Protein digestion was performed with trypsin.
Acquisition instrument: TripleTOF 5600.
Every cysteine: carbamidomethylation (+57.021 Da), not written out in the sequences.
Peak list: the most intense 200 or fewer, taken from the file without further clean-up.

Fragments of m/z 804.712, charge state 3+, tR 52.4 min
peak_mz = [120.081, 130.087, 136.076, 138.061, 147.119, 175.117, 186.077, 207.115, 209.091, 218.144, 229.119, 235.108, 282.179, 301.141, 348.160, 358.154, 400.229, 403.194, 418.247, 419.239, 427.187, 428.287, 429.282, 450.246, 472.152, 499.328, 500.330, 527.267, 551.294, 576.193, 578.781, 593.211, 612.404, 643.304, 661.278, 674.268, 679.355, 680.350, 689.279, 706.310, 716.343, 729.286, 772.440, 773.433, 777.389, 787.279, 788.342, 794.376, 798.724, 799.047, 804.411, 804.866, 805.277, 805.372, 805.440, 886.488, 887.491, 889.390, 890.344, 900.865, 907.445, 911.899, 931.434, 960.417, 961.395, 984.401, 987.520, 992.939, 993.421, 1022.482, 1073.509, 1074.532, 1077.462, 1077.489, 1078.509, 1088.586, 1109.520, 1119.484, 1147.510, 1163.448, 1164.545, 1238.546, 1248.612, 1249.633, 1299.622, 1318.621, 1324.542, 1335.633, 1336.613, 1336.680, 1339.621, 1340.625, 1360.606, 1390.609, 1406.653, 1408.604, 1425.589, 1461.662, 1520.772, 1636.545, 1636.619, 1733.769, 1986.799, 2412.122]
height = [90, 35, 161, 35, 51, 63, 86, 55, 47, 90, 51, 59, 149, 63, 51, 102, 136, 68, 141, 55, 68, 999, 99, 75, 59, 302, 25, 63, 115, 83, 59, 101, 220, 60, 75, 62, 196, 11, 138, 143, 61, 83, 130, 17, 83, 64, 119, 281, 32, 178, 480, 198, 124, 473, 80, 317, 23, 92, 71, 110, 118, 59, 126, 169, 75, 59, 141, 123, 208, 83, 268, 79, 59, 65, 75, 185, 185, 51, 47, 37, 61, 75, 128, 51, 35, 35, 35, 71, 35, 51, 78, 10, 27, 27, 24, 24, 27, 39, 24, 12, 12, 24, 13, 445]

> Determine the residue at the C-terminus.
Lysine, written K.

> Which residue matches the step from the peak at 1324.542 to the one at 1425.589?
Difference 101.047, in line with threonine (T) (residue mass 101.048).

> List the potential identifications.
YANEDIVSNASCTTNCLAPLAK
Match probability: 0.99

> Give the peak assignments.
428.287  y4
499.328  y5 +A
612.404  y6 +L
772.440  y7 +C
886.488  y8 +N
987.520  y9 +T
1088.586  y10 +T
1248.612  y11 +C
1335.633  y12 +S
1406.653  y13 +A
235.108  b2 +YA
593.211  b5 +NED
706.310  b6 +I
1077.489  b10
1324.542  b12 +SC
1425.589  b13 +T
130.087  y1-NH3
1318.621  y12-NH3
576.193  b5-NH3
689.279  b6-NH3
788.342  b7-NH3
1147.510  b11-NH3
207.115  a2
799.047  prec-NH3^3+
2412.122  prec
282.179  int. LAP
136.076  imm(Y)
500.330  y5 iso1
887.491  y8 iso1
Probably mixed in: KGDLGDESSALTESDLDQTFQR, 3+, precursor 804.71. Ions: y3 450.246, y4 551.294, y5 679.355, y6 794.376, b9 889.390, b11 1073.509, y9 1109.520, y11 1339.621, b17 1733.769